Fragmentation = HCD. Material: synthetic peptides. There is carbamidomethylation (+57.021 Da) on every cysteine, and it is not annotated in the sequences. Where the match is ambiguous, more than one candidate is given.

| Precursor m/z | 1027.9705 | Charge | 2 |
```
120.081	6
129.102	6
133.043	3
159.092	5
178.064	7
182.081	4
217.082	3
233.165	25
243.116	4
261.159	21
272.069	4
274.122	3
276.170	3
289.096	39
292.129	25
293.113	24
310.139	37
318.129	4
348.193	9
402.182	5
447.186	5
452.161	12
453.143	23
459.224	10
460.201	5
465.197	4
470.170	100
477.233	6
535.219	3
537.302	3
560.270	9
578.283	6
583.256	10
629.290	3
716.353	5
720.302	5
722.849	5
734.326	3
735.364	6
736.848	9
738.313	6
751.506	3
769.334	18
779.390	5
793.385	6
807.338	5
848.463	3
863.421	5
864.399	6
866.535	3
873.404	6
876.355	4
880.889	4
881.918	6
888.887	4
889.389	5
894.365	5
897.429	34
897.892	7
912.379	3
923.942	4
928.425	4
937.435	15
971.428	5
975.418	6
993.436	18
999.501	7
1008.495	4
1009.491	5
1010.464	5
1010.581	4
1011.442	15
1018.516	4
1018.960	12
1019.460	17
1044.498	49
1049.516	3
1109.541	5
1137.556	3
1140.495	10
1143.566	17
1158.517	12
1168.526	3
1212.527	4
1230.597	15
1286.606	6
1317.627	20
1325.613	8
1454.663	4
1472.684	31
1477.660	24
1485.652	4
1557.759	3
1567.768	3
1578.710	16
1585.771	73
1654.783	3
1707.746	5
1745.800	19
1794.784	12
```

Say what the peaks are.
[(120.081, "imm. F"), (133.043, "imm. C(cam)"), (159.092, "imm. W"), (182.081, "y1"), (217.082, "int SE"), (233.165, "a2"), (261.159, "b2"), (274.122, "int IC"), (276.170, "int FK"), (289.096, "int CQ"), (292.129, "y2-H2O"), (293.113, "y2-NH3"), (310.139, "y2"), (318.129, "int SET"), (348.193, "b3"), (402.182, "int ICQ"), (452.161, "y3-H2O"), (453.143, "y3-NH3"), (459.224, "b4-H2O"), (460.201, "int WIC"), (465.197, "int FSET"), (470.170, "y3"), (477.233, "b4"), (560.270, "b5-H2O"), (578.283, "b5"), (583.256, "y4"), (720.302, "b6-H2O"), (736.848, "b12++"), (738.313, "b6"), (769.334, "y5"), (793.385, "b13++"), (807.338, "b7-H2O"), (864.399, "b14-H2O++"), (873.404, "b14++"), (888.887, "y14-H2O++"), (889.389, "y14-NH3++"), (894.365, "b8-H2O"), (897.429, "y6"), (897.892, "y14++"), (912.379, "b8"), (928.425, "b15-H2O++"), (937.435, "b15++"), (971.428, "y15++"), (993.436, "b9-H2O"), (1011.442, "b9"), (1018.960, "parent-H2O++"), (1019.460, "parent-NH3++"), (1044.498, "y7"), (1140.495, "b10-H2O"), (1143.566, "y8"), (1158.517, "b10"), (1230.597, "y9"), (1286.606, "b11"), (1317.627, "y10"), (1472.684, "b12"), (1477.660, "y11"), (1567.768, "b13-H2O"), (1578.710, "y12"), (1585.771, "b13"), (1707.746, "y13"), (1745.800, "b14"), (1794.784, "y14")]

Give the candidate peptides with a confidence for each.
IFSETCSSVFKWICQY - firm, 99%

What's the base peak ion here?
m/z 470.170 is assigned as y3, that is, the last 3 residues (CQY), charge 1+.